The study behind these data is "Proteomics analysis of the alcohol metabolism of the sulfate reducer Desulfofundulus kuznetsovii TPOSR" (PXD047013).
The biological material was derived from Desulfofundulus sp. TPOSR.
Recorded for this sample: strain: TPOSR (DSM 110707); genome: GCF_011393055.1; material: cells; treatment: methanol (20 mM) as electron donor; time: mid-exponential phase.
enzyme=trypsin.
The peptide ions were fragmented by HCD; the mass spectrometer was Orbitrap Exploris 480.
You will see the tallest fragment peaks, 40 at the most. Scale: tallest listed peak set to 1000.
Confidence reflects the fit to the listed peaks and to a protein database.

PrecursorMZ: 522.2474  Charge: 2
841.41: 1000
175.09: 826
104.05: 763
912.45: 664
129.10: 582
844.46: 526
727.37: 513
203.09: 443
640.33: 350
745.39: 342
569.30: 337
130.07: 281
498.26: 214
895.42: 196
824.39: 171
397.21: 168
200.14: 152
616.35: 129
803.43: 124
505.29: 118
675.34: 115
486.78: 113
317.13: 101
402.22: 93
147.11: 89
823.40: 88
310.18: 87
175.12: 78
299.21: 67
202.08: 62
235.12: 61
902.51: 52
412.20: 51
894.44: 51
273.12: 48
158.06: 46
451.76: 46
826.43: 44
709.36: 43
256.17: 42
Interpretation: MANSAATSYK
Chance of being right: 99%
Formula: C43H70N12O16S
Precursor error: +4.7 ppm
Bonds covered: 9 of 9
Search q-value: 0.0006
Stretches of unproven order: none
Identified fragments:
841.41	y8+
175.09	a2+
104.05	Imm-M
912.45	y9+
129.10	y1-H2O+
727.37	y7+
203.09	b2+
640.33	y6+
569.30	y5+
498.26	y4+
895.42	y9-NH3+
824.39	y8-NH3+
397.21	y3+
317.13	b3+
147.11	y1+
823.40	y8-H2O+
310.18	y2+
202.08	int(NS)
412.20	y8-H2O++
894.44	y9-H2O+
273.12	int(ANS)
709.36	y7-H2O+